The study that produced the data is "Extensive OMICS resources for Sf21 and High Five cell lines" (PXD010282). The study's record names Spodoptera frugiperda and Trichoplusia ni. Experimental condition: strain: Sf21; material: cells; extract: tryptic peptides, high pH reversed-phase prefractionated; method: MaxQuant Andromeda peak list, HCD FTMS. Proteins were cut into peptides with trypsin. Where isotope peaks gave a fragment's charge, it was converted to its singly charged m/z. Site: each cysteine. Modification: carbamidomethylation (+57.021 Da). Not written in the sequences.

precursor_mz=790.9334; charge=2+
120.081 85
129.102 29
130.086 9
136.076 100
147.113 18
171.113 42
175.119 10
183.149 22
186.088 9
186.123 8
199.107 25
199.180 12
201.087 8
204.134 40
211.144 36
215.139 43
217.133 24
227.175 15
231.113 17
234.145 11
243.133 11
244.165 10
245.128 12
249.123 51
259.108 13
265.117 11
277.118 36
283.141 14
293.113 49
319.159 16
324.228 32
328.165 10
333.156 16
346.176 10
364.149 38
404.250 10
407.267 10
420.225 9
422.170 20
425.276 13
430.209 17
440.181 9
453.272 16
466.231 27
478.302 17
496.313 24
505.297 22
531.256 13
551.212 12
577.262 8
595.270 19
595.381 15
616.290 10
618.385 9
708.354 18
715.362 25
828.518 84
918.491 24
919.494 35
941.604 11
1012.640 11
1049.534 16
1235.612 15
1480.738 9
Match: EFYEAIPLITAVSK
Estimated probability: 0.85
Also possible: EFYEAIPLLTAVSK, probability 0.15
Theoretical neutral mass: 1579.8498 Da; Mass error: +1.6 ppm; Bonds covered: 10 of 13; Residues whose order the peaks leave open: E1-F2, P7-L8, A11-V12
Assigned peaks (top candidate): [(120.08, "Imm-F"), (129.10, "y1-H2O"), (130.09, "y1-NH3"), (136.08, "Imm-Y"), (147.11, "y1"), (234.15, "y2"), (249.12, "a2"), (259.11, "b2-H2O"), (277.12, "b2"), (324.23, "IPL internal"), (364.15, "YEA internal"), (404.25, "y4"), (422.17, "b3-H2O"), (425.28, "PLIT internal"), (440.18, "b3"), (496.31, "PLITA internal"), (505.30, "y5"), (551.21, "b4-H2O"), (595.38, "PLITAV internal"), (618.39, "y6"), (828.52, "y8"), (941.60, "y9"), (1012.64, "y10")]